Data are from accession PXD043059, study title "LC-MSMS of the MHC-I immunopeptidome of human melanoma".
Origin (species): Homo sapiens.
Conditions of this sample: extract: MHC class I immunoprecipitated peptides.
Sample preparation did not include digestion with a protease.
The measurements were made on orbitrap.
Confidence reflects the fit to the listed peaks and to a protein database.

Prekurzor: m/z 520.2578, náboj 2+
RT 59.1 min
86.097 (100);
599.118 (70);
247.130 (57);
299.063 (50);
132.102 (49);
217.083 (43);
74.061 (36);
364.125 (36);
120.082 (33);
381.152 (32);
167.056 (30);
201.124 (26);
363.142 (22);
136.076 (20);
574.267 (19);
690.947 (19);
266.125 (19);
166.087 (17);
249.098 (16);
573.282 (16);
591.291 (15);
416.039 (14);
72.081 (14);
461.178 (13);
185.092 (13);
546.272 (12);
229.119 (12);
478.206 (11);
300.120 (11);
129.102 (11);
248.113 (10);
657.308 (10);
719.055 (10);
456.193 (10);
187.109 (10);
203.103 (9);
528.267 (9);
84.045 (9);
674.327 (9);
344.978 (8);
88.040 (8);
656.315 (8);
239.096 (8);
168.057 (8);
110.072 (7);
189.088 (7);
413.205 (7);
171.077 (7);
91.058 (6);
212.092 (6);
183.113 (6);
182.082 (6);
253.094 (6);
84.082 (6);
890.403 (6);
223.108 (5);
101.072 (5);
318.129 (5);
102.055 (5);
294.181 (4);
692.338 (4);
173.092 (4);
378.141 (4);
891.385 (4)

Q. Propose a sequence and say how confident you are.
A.
- QHDPLTTDL | confident, 99%

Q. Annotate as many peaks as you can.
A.
132.102	y1
247.130	y2
266.125	b2
381.152	b3
478.206	b4
591.291	b5
692.338	b6
229.119	y2-18
248.113	b2-18
249.098	b2-17
363.142	b3-18
364.125	b3-17
461.178	b4-17
573.282	b5-18
574.267	b5-17
674.327	b6-18
890.403	b8-18
891.385	b8-17
101.072	a1
185.092	TT-18 internal
189.088	TD-28 internal
203.103	TT internal
217.083	TD internal
253.094	HD internal
300.120	TTD-18 internal
318.129	TTD internal
528.267	PLTTD internal
74.061	imm. T
84.045	imm. Q-17
86.097	imm. L/I
88.040	imm. D
110.072	imm. H

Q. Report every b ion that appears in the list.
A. b2, b3, b4, b5 and b6.

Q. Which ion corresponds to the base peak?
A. The ion imm. L/I accounts for m/z 86.097: the immonium ion of leucine or isoleucine.